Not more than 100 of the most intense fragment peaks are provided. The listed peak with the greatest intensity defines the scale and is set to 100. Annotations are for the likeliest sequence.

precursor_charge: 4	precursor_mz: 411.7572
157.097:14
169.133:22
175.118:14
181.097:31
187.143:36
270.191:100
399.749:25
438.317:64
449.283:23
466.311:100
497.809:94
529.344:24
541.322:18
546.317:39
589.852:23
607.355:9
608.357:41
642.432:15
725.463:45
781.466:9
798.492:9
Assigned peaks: 175.118 -> y1 +R; 798.492 -> y7; 399.749 -> y7++; 449.283 -> y8++ +V; 497.809 -> y9++ +P; 541.322 -> y10++ +S; 589.852 -> y11++ +P; 270.191 -> b2 +RL; 466.311 -> b4 +PV; 781.466 -> y7-NH3; 438.317 -> a4
First choice: RLPVPSPVASVIRPR [secure]
PTMs: none
Elemental formula: C74H130N24O18
Precursor mass error: +0.1 ppm
Explained intensity: 64%
Bonds covered: 7 of 14
Measured neutral mass: 1643.000 Da

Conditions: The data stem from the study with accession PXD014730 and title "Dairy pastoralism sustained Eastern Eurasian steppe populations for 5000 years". The peptides come from proteins digested with trypsin. Mass spectrometer used: Q Exactive.